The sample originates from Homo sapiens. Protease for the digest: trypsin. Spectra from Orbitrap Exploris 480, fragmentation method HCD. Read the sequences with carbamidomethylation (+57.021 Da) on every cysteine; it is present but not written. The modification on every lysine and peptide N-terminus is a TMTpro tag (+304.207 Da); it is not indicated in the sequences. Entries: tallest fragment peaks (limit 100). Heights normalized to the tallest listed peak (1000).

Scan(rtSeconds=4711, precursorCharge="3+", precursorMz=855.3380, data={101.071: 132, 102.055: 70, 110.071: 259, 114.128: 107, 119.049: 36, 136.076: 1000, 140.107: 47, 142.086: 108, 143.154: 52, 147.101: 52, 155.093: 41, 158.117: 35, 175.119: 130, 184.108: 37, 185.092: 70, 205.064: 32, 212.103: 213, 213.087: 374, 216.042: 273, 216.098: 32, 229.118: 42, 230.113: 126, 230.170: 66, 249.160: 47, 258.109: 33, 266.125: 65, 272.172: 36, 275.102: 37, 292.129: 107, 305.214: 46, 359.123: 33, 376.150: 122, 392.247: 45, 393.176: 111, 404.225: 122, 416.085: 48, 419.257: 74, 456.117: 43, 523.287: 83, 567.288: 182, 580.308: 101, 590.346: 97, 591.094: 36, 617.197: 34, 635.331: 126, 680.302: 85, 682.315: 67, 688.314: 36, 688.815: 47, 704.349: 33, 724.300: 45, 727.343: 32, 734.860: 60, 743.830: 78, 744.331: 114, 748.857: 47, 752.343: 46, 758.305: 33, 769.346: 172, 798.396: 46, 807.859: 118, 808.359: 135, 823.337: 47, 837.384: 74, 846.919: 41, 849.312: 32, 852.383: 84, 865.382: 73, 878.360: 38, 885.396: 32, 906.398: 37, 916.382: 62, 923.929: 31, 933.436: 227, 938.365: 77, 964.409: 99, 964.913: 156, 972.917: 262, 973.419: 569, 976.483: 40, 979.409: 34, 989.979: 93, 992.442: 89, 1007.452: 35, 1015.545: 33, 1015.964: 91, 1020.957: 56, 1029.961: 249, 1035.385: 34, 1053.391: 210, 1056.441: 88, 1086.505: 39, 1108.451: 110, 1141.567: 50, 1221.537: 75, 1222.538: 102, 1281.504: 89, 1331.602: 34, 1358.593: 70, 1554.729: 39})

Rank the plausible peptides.
1. SMGY[+79.9663]DDLDYGM[+15.9949]M[+15.9949]SDYGTAR | almost certain

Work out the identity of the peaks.
- Y immonium, 136.076
- y1, 175.119
- GTA-H2O internal, 212.103
- Y(ph) immonium, 216.042
- GTA internal, 230.113
- tag ion, 305.214
- b1, 392.247
- YGTA internal, 393.176
- y4, 404.225
- GY[+79.9663]D internal, 416.085
- b2, 523.287
- y5, 567.288
- b3, 580.308
- y6, 682.315
- y7, 769.346
- b4, 823.337
- y8-CH4SO, 852.383
- y8, 916.382
- b5, 938.365
- b6-H2O, 1035.385
- b6, 1053.391
- y10-CH4SO, 1056.441
- b8, 1281.504

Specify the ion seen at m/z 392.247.
m/z 392.247 is due to b1, that is, the first residue (S), charge 1+.

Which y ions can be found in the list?
y1, y4, y5, y6, y7 and y8.